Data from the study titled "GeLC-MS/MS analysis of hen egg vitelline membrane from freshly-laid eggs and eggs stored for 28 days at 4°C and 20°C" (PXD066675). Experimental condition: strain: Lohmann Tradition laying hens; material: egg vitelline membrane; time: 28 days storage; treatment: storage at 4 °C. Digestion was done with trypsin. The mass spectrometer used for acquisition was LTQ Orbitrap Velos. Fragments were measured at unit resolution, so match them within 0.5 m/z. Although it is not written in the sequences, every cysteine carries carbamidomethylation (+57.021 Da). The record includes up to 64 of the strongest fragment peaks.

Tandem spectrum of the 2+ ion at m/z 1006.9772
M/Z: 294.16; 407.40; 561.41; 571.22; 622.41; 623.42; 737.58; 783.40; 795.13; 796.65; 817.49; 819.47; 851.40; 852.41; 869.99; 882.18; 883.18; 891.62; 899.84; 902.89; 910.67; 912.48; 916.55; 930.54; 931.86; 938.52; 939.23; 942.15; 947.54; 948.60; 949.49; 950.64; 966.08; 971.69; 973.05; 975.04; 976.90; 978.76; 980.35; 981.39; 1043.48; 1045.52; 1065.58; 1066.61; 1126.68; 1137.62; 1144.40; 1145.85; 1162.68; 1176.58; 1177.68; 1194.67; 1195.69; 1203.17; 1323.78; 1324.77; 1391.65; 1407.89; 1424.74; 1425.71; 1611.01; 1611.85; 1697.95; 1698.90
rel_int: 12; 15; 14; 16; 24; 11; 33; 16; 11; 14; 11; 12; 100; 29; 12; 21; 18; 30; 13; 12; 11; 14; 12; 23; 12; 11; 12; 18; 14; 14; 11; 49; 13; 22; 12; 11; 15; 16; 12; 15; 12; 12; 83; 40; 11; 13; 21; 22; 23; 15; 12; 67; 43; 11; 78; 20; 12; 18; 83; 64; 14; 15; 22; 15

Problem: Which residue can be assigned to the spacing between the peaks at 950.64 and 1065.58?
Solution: Taking the difference yields 114.94, in agreement with aspartate (D), residue mass 115.03.

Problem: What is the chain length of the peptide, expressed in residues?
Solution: Residues: 17.

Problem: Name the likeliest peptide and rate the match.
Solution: LTTSWTEEDVNDNTLFK (secure)

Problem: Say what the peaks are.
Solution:
294.16 → y2
407.40 → y3
561.41 → a5
571.22 → b5-18
622.41 → y5
623.42 → y5 13C
737.58 → y6
819.47 → b7
851.40 → y7
852.41 → y7 13C
930.54 → b8-18
950.64 → y8
1045.52 → b9-18
1065.58 → y9
1066.61 → y9 13C
1162.68 → b10
1176.58 → y10-18
1177.68 → y10-18 13C
1194.67 → y10
1195.69 → y10 13C
1323.78 → y11
1324.77 → y11 13C
1391.65 → b12
1424.74 → y12
1425.71 → y12 13C
1611.01 → y13
1611.85 → y13 13C
1697.95 → y14
1698.90 → y14 13C

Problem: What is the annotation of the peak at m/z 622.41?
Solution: m/z 622.41 is labelled y5, which refers to the last 5 residues (NTLFK), charge 1+.